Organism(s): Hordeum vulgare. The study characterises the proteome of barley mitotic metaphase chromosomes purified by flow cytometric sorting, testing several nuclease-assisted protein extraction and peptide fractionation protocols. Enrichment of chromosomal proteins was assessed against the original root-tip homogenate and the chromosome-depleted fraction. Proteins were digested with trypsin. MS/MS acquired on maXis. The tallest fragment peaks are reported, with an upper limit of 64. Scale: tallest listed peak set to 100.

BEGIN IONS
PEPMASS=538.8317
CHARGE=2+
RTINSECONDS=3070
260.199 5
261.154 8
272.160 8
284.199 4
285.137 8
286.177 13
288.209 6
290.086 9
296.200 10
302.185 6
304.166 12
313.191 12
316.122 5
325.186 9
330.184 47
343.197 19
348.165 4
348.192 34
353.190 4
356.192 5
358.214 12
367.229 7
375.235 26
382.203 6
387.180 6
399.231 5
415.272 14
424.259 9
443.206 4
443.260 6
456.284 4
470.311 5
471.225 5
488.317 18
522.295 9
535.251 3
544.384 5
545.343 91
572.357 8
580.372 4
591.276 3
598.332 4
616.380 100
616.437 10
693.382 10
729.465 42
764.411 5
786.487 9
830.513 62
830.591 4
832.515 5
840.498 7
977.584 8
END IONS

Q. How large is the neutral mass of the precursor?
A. It is 1075.649 Da, since (m/z − 1.00728) × 2 gives that value.

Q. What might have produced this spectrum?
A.
1) VFTLAGLTVR - 99%

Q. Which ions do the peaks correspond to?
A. 375.235 (y3), 488.317 (y4), 545.343 (y5), 616.380 (y6), 729.465 (y7), 830.513 (y8), 977.584 (y9), 348.192 (b3), 358.214 (y3-NH3), 470.311 (y4-H2O), 330.184 (b3-H2O), 272.160 (int(GLT)), 286.177 (int(TLA)), 343.197 (int(TLAG))

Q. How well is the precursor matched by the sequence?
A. The error is +9.2 ppm relative to the theoretical m/z of 538.8268.

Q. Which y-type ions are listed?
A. y3, y4, y5, y6, y7, y8 and y9.

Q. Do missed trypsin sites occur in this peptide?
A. Missed cleavages: none.